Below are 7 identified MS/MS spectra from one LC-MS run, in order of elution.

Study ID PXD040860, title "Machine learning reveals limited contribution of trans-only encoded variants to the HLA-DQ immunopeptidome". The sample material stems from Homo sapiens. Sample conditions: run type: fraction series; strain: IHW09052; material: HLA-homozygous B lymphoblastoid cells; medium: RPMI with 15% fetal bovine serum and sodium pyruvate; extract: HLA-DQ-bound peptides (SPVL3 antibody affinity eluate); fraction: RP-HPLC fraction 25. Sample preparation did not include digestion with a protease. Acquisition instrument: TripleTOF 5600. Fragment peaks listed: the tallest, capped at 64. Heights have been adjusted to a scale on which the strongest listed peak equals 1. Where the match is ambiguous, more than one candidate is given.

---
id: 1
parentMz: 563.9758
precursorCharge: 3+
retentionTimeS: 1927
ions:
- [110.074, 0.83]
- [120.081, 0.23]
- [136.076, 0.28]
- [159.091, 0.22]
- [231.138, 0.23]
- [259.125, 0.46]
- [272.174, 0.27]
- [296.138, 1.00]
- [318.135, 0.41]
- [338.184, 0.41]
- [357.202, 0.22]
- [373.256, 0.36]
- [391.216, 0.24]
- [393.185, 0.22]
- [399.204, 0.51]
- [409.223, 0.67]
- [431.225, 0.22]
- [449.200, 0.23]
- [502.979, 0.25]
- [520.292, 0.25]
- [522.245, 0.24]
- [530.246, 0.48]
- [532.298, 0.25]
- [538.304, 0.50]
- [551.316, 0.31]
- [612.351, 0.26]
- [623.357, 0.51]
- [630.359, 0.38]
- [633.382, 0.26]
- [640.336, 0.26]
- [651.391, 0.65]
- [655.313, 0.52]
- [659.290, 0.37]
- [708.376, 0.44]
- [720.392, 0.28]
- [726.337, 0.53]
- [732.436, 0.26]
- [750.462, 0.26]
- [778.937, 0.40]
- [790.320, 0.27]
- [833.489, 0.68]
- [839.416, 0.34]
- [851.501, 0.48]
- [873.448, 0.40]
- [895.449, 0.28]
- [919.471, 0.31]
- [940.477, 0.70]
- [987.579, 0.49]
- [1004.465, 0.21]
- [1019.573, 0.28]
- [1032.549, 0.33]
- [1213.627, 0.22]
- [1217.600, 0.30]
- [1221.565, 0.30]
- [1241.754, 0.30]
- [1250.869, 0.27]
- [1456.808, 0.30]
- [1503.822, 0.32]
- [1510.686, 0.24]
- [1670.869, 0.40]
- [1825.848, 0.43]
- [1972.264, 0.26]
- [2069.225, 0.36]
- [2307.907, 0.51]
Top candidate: LSHSLLVTLASHLPSD, 0.99
Precursor mass error: -2.5 ppm
Bonds covered: 11 of 15
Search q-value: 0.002
Source protein: Hemoglobin subunit alpha (HBA, P01966)
Location: 102-117
Taxon: Bos taurus
Order not fixed by the main ion series: L1-H3, S11-H12, P14-S15
Peak labels: 110.074 [immonium H], 296.138 [ASH internal], 318.135 [y3], 338.184 [b3], 409.223 [LASH internal], 431.225 [y4], 520.292 [y10^2], 538.304 [b5], 630.359 [b12^2], 633.382 [y12^2], 651.391 [b6], 655.313 [y6], 726.337 [y7], 732.436 [b7-H2O], 750.462 [b7], 778.937 [b15^2], 833.489 [b8-H2O], 839.416 [y8], 851.501 [b8], 940.477 [y9], 1241.754 [b12-H2O]

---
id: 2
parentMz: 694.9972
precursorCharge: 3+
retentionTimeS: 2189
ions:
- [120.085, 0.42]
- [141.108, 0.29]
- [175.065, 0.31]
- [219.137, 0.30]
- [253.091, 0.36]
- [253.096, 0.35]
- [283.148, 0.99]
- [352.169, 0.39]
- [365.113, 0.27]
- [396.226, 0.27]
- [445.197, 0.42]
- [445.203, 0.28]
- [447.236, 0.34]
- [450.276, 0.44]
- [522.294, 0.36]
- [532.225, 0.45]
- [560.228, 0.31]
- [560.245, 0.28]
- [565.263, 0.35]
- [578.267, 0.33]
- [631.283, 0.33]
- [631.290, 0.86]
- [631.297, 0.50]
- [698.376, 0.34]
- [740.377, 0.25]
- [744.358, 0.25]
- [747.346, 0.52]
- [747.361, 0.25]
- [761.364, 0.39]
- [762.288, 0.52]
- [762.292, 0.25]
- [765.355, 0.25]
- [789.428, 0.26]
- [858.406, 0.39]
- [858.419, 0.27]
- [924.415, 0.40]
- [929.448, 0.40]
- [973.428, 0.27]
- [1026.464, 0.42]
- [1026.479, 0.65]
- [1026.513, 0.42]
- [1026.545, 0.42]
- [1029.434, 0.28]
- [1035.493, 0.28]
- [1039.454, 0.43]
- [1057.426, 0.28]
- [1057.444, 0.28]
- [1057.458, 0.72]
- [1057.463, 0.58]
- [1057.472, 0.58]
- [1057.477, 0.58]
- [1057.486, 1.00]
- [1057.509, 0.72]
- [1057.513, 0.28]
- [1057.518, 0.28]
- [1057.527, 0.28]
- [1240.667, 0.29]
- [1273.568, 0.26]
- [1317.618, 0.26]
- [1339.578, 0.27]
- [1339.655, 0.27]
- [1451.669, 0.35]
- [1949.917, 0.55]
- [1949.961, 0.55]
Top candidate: VPVPEFADSDPANIVHDFN, 0.90
Precursor mass error: +0.2 ppm
Bonds covered: 8 of 18
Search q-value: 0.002
Source protein: Integral membrane protein 2B (ITM2B, Q9Y287)
Location: 132-150
Taxon: Homo sapiens
Order not fixed by the main ion series: V1-E5, F6-A7, D8-D10, H16-N19
Peak labels: 522.294 [b5], 532.225 [y4], 631.283 [y5], 740.377 [b7], 744.358 [y6], 858.406 [y7], 924.415 [b9-H2O], 929.448 [y8], 1026.513 [y9], 1039.454 [b10-H2O], 1057.486 [b10], 1339.578 [b13]

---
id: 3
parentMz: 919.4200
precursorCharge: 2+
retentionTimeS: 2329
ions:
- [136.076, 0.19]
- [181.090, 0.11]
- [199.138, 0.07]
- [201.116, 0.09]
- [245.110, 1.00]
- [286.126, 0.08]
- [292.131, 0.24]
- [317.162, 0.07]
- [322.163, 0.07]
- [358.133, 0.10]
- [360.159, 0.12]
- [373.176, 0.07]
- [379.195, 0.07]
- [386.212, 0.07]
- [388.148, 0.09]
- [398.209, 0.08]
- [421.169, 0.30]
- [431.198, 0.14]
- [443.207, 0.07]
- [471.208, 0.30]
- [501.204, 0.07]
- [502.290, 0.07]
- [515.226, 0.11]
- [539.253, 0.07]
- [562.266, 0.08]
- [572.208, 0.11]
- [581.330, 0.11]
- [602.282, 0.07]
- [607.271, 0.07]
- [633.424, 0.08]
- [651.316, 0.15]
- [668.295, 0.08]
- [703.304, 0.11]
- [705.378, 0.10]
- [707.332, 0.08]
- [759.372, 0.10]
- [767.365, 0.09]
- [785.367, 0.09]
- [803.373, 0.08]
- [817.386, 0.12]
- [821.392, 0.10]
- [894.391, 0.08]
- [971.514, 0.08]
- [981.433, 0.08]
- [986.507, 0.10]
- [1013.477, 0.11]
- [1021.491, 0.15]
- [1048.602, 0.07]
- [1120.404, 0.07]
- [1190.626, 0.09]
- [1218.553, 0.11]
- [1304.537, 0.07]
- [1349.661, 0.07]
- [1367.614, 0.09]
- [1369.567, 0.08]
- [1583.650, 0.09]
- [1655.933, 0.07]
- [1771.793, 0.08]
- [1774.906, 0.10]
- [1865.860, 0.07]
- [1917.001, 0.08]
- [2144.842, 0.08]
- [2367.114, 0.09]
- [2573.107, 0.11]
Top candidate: YQEIWTSLGSAMPEPE, 0.90
Precursor mass error: +0.8 ppm
Bonds covered: 7 of 15
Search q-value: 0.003
Source protein: EF-hand calcium-binding domain-containing protein 14 (EFCAB14, O75071)
Location: 456-471
Taxon: Homo sapiens
Order not fixed by the main ion series: Y1-Q2, W5-T6, S7-L8, G9-M12, P13-E14, P15-E16
Peak labels: 136.076 [immonium Y], 245.110 [y2], 292.131 [b2], 421.169 [b3], 471.208 [y4], 703.304 [b5-NH3], 803.373 [b6-H2O], 821.392 [b6], 1021.491 [b8], 1218.553 [b11-H2O], 1304.537 [y12], 1367.614 [b12]

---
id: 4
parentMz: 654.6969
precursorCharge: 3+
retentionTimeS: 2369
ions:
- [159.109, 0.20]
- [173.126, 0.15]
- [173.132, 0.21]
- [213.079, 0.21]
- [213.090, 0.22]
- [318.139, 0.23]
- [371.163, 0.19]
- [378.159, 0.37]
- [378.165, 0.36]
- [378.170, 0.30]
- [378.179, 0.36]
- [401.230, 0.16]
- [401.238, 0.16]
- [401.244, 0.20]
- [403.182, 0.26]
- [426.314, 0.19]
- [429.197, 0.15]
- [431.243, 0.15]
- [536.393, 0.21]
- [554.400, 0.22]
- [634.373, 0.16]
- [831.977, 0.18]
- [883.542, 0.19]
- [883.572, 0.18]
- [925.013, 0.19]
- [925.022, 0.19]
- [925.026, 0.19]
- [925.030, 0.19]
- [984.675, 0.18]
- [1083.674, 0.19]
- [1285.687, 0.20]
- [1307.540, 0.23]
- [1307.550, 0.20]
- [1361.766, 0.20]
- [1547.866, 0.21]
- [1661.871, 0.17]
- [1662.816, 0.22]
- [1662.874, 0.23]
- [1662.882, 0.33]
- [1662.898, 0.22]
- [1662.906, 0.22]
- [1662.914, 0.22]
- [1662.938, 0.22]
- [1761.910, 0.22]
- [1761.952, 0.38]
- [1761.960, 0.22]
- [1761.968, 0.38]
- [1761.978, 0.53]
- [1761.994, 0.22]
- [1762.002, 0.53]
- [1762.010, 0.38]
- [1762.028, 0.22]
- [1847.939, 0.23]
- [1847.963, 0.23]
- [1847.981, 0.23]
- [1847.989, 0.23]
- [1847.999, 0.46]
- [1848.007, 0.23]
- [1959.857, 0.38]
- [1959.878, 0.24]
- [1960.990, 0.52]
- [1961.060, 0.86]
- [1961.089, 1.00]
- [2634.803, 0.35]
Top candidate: ISVDSVTSEIKLAKLPDF, 0.90
Precursor mass error: -1.6 ppm
Bonds covered: 5 of 17
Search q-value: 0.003
Source protein: Desmoglein-2 (DSG2, Q14126)
Location: 438-455
Taxon: Homo sapiens
Order not fixed by the main ion series: I1-S2, S5-V6, T7-L15, P16-F18
Peak labels: 173.126 [a2], 378.165 [y3], 1361.766 [y12], 1547.866 [y14], 1662.898 [y15], 1761.960 [y16]

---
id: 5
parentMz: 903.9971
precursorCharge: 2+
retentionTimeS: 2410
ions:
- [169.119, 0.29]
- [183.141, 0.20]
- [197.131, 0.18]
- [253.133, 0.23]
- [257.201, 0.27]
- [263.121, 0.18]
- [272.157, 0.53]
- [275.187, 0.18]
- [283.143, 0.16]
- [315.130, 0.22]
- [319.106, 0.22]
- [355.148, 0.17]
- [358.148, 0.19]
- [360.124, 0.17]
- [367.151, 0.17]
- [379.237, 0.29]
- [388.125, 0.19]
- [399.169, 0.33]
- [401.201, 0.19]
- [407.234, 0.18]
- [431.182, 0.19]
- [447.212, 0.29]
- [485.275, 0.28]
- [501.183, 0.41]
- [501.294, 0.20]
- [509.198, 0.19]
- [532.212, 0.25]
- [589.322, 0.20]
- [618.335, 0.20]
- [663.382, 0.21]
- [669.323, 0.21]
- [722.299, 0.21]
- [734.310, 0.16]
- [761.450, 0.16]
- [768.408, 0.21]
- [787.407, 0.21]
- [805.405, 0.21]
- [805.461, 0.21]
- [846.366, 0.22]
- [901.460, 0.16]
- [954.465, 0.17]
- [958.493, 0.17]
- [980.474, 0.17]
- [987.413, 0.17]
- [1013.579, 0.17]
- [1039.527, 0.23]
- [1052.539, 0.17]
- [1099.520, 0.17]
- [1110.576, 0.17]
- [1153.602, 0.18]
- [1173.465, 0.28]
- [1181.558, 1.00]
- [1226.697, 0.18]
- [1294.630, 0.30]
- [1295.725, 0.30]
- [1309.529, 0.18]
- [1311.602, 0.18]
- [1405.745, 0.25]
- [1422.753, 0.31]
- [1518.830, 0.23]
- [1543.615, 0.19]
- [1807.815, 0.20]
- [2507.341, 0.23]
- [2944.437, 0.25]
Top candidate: [Gln->pyro-Glu]-QPVVFNHVYNIKLPVG, 0.90
Precursor mass error: -1.8 ppm
Bonds covered: 6 of 15
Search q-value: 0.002
Source protein: Tenascin (TNC, P24821)
Location: 46-61
Taxon: Homo sapiens
Order not fixed by the main ion series: Q1-V4, F5-H7, V8-N10, P14-G16
Peak labels: 272.157 [y3], 399.169 [FNH internal], 407.234 [b4], 768.408 [b13^2], 787.407 [b7-H2O], 805.405 [b7], 1181.558 [b10], 1294.630 [b11], 1405.745 [b12-NH3], 1422.753 [b12], 1518.830 [b13-NH3]

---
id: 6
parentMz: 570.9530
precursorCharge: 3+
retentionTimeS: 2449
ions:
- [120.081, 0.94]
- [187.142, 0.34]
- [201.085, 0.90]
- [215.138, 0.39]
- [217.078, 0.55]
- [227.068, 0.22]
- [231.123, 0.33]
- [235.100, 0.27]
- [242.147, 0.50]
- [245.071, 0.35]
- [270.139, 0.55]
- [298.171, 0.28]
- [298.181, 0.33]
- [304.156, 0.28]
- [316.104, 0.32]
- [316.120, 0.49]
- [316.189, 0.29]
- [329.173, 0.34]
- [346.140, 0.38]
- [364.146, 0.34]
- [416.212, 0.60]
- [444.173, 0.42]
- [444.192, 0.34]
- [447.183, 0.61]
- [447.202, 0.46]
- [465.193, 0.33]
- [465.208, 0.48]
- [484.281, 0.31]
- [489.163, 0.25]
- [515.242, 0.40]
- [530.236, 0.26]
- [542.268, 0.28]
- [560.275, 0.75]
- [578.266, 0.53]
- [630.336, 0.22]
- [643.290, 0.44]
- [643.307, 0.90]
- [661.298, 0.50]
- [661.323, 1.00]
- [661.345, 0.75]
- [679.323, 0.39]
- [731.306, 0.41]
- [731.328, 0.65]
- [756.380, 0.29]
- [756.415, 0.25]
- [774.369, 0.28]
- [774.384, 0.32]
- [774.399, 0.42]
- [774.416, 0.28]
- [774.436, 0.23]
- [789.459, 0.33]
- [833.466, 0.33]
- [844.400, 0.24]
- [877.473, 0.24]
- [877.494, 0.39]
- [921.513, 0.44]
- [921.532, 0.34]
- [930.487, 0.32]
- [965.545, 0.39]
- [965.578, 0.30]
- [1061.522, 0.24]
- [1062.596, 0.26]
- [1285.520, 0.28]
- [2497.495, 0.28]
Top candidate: TDFTLTISSLQAEDVA, 0.90
Precursor mass error: +0.7 ppm
Bonds covered: 5 of 15
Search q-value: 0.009
Source protein: Immunoglobulin kappa variable 4-1 (IGKV4-1, P06312)
Location: 95-110
Taxon: Homo sapiens
Order not fixed by the main ion series: T1-D2, I7-A16
Peak labels: 120.081 [immonium F], 217.078 [b2], 329.173 [SLQ internal], 346.140 [b3-H2O], 364.146 [b3], 416.212 [SSLQ internal], 444.173 [QAED internal], 447.183 [b4-H2O], 465.193 [b4], 560.275 [b5-H2O], 578.266 [b5], 661.323 [b6-H2O], 679.323 [b6], 774.399 [b7-H2O], 1061.522 [b10-H2O]

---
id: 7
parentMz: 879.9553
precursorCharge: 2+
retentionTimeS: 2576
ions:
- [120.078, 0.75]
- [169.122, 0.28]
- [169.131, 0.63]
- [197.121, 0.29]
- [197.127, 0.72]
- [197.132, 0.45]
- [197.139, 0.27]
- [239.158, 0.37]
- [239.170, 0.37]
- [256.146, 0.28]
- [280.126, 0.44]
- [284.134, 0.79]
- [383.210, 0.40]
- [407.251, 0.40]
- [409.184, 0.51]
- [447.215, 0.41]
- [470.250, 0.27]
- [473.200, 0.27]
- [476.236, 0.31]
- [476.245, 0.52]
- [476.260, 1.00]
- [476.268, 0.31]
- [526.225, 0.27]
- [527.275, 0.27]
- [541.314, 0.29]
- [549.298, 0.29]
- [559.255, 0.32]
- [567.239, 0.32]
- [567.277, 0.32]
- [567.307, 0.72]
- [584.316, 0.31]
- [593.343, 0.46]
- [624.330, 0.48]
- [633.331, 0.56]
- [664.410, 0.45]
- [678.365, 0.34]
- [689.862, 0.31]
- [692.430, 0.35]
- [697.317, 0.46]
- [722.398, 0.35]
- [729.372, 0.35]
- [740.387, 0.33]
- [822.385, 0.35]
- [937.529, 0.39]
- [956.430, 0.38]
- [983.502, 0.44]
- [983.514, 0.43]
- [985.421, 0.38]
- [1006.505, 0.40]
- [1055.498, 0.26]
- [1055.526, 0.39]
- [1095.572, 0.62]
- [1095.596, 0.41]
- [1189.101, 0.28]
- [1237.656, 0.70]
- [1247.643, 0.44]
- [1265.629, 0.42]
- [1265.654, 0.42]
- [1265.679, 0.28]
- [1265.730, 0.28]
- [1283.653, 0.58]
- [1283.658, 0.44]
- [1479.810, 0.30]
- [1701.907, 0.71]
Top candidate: VPIPWVSGTSASTPVFGG, 0.90
Precursor mass error: -1.6 ppm
Bonds covered: 7 of 17
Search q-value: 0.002
Source protein: Tripeptidyl-peptidase 1 (TPP1, O14773)
Location: 466-483
Taxon: Homo sapiens
Order not fixed by the main ion series: V1-P2, I3-P4, V6-T9, S10-A11, S12-T13, P14-V15, F16-G18
Peak labels: 120.078 [immonium F], 169.131 [a2], 197.127 [b2], 280.126 [y3], 383.210 [PWV internal], 407.251 [b4], 476.245 [y5], 593.343 [b5], 822.385 [y9], 937.529 [b9], 1006.505 [b10-H2O], 1095.572 [b11], 1265.654 [b13-H2O], 1283.658 [b13], 1479.810 [b15]